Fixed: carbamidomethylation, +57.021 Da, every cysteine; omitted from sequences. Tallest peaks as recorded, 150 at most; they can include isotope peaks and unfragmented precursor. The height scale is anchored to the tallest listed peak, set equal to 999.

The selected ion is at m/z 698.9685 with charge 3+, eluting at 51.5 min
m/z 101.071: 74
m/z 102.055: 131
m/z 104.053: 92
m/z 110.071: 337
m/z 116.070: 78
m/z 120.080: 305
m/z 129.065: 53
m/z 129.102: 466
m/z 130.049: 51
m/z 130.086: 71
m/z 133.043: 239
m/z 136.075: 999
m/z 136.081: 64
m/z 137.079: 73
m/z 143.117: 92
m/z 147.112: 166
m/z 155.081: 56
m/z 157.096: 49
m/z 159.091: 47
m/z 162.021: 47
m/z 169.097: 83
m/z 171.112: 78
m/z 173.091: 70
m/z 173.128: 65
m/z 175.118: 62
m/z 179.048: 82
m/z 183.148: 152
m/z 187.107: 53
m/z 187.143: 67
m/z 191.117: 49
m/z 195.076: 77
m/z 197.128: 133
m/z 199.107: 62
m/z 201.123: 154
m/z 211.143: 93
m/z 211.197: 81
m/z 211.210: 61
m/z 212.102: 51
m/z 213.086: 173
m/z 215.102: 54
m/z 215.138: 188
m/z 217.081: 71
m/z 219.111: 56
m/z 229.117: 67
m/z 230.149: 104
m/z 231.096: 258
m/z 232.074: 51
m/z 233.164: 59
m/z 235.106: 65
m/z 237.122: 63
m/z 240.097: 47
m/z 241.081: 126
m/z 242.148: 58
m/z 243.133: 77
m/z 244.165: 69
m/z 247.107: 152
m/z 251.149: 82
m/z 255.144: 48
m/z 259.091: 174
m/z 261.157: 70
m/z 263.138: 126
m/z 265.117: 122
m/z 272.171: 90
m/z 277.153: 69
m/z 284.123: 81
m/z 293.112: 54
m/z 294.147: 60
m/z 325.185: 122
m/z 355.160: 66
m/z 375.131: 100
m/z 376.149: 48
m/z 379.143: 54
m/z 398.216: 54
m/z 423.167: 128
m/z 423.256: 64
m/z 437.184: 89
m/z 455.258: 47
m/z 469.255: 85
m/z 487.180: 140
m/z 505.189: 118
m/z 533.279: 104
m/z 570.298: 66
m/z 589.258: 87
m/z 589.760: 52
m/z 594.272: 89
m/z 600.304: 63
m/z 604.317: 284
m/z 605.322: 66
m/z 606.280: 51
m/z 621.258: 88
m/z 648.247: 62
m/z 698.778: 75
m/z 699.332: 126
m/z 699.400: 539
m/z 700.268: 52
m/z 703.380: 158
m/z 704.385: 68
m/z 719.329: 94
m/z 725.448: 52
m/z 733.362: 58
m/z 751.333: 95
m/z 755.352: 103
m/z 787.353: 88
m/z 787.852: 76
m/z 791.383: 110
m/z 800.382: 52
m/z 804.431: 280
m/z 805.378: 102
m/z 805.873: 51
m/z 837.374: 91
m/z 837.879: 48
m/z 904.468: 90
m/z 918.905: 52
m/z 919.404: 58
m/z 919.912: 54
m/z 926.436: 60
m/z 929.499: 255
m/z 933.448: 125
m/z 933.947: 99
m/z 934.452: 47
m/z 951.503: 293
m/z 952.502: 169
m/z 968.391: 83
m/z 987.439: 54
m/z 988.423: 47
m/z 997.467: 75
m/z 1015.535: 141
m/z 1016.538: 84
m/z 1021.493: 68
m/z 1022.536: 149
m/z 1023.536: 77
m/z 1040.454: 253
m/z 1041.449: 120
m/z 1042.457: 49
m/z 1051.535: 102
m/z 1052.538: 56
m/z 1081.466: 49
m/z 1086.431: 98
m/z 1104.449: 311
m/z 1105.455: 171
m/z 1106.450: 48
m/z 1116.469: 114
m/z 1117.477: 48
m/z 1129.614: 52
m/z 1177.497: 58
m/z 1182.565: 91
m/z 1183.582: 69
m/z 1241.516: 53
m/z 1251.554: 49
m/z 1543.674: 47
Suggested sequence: EEYTAFLHPEEYEYM(ox)K
ID confidence: probable, 90%
Modified residues: oxidation on M15
Elemental formula: C96H131N19O32S
Calculated monoisotopic mass: 2093.8928 Da
Precursor mass error: -4.4 ppm
Intensity explained: 35%
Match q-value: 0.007
Fragment annotation: 147.112 (y1), 294.147 (y2), 1104.449 (y8), 1241.516 (y9), 621.258 (y9++), 751.333 (y11++), 837.374 (y13++), 918.905 (y14++), 259.091 (b2), 129.102 (y1-H2O), 130.086 (y1-NH3), 230.149 (y2-CH4SO), 1040.454 (y8-CH4SO), 1086.431 (y8-H2O), 589.258 (y9-CH4SO++), 719.329 (y11-CH4SO++), 805.378 (y13-CH4SO++), 241.081 (b2-H2O), 505.189 (b4-H2O), 102.055 (a1), 231.096 (a2), 398.216 (internal FLH), 469.255 (internal AFLH), 648.247 (internal PEEYE), 104.053 (imm M), 110.071 (imm H), 120.080 (imm F), 136.075 (imm Y), 137.079 (imm Y 13C), 589.760 (y9-CH4SO++ 13C), 805.873 (y13-CH4SO++ 13C), 837.879 (y13++ 13C), 919.404 (y14++ 13C), 919.912 (y14++ 13C2), 1041.449 (y8-CH4SO 13C), 1042.457 (y8-CH4SO 13C2), 1105.455 (y8 13C), 1106.450 (y8 13C2)

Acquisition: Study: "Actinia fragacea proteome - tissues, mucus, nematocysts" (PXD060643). Organism: Actinia fragacea. The proteins were cleaved with trypsin. Acquisition instrument: Q Exactive HF.